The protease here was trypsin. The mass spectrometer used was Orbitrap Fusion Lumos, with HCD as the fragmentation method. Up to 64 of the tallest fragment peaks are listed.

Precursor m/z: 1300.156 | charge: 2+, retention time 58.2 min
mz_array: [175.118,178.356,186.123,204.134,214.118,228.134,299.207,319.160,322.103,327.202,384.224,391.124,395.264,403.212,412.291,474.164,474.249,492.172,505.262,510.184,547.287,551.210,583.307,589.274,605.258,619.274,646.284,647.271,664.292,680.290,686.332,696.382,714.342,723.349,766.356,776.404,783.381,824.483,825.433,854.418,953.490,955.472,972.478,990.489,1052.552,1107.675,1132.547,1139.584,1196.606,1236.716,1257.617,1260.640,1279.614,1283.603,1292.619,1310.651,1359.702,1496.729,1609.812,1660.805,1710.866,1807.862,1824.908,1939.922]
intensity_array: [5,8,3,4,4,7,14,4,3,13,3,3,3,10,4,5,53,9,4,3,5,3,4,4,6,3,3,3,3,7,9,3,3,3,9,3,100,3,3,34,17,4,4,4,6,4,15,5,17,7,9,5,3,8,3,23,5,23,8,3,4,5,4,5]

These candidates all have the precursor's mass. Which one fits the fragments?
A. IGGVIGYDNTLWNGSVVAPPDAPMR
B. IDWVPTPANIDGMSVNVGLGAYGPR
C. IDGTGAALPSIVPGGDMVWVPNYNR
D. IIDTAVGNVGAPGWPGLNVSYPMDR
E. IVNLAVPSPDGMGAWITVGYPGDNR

IGGVIGYDNTLWNGSVVAPPDAPMR, candidate A. Matched b and y ion counts: 20 for A, 2 for B, 1 for C, 1 for D and 2 for E.

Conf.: firm, 99%
Ion assignments:
175.118	y1
214.118	int. GGV
228.134	b3
299.207	a4
327.202	b4
403.212	y3
474.249	y4
589.274	y5
686.332	y6
766.356	y7-17
783.381	y7
854.418	y8
953.490	y9
972.478	b10-18
990.489	b10
1052.552	y10
1139.584	y11
1196.606	y12
1310.651	y13
1496.729	y14
1609.812	y15
1710.866	y16
1807.862	y17-17
1824.908	y17
1939.922	y18